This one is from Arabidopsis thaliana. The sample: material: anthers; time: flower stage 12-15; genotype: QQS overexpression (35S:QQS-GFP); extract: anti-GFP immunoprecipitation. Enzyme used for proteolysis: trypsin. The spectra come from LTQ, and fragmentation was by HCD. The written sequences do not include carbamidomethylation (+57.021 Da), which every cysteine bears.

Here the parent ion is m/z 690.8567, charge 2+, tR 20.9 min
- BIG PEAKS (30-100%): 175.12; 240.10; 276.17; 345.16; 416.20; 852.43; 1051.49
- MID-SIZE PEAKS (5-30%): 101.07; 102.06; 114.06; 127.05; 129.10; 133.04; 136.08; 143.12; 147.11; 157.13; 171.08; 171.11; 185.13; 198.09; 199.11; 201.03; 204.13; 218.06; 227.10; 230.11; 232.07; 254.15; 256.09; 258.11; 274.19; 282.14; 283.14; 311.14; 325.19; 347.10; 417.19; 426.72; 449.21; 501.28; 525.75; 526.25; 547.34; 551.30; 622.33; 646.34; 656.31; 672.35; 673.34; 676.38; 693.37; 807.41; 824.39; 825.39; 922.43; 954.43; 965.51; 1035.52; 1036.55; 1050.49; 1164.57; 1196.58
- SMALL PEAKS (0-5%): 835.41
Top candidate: ALCALPVTQHDR
Chance of being right: 99%
Mods: only the fixed ones
Chemical formula: C58H97N19O18S
Theoretical neutral mass: 1379.6980 Da
Explained intensity: 32%
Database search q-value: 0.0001
Precursor neutral mass: 1379.699 Da
Order not shown by the fragments: A1-L2, P6-V7, T8-D11
Explained peaks: 852.43 y(7) | 175.12 y(1) | 345.16 b(3) | 416.20 b(4) | 133.04 imm. C(cam) | 157.13 a(2) | 1036.55 y(9) | 965.51 y(8) | 185.13 b(2) | 656.31 y(5) | 426.72 y(7)^2+ | 1196.58 y(10) | 101.07 imm. Q | 835.41 y(7)-17